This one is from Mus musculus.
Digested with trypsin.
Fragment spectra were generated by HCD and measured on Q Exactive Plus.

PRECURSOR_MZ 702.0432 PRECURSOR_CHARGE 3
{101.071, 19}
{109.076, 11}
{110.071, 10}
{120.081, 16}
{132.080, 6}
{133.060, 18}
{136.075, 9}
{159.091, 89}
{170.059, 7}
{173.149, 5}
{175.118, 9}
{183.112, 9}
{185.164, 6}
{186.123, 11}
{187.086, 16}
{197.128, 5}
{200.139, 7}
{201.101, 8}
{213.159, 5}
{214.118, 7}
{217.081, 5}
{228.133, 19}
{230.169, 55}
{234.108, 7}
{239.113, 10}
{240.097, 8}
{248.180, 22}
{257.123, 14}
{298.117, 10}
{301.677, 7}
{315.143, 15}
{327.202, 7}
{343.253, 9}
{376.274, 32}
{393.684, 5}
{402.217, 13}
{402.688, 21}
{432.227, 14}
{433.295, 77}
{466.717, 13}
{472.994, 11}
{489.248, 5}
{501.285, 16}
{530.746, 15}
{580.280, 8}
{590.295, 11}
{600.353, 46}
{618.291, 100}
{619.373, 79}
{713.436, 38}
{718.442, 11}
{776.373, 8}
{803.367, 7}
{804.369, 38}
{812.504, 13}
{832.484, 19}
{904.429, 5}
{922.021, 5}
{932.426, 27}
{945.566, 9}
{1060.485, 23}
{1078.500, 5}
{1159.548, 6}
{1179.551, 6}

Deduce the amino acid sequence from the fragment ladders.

Precursor m/z 702.0432 at 3+ works out to 2103.108 Da neutral mass.

y ladder, read from the C-terminal end, beginning with water plus a proton (19.018):
y1 376.274: +357.256 = K(+229.16)
y2 433.295: +57.021 = G
y3 619.373: +186.078 = W
y4 718.442: +99.069 = V
y5 832.484: +114.042 = N
y6 945.566: +113.082 = L/I
Intact peptide (MH+) less the final y ion: 1158.55 = an unread stretch

b series, N-terminal end first, starting from the mass of a proton (1.007):
b2 432.227: +431.220 = a gap that fits D + S, after taking off the terminal +229.16 (order open)
b3 489.248: +57.021 = G
b4 618.291: +129.043 = E
b5 804.369: +186.078 = W
b6 932.426: +128.057 = Q
b7 1060.485: +128.059 = Q
b8 1159.548: +99.063 = V

So far the sequence reads <431.220>GEWQQVLNVWGK(tmt), with masses in place of the unread parts. L = Leu or Ile.

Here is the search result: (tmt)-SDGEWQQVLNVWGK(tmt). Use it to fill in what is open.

The gap of 431.220 is (tmt)-SD, calculated 431.222.
Total: 2103.115 Da calculated, 2103.108 Da from the precursor.

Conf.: very high, 99%
Fragment annotation:
| m/z | ion |
|---|---|
| 101.07 | imm. Q |
| 159.09 | imm. W |
| 185.16 | internal VL-CO |
| 186.12 | internal NV-CO |
| 200.14 | internal QV-CO |
| 213.16 | internal VL |
| 214.12 | internal NV |
| 228.13 | internal QV |
| 230.17 | intact tag |
| 257.12 | internal QQ |
| 301.68 | y3-NH3(2+) |
| 315.14 | internal WQ |
| 327.20 | internal VLN |
| 376.27 | y1 |
| 432.23 | b2 |
| 433.30 | y2 |
| 489.25 | b3 |
| 590.30 | a4 |
| 618.29 | b4 |
| 619.37 | y3 |
| 718.44 | y4 |
| 776.37 | a5 |
| 804.37 | b5 |
| 832.48 | y5 |
| 904.43 | a6 |
| 932.43 | b6 |
| 945.57 | y6 |
| 1060.49 | b7 |
| 1159.55 | b8 |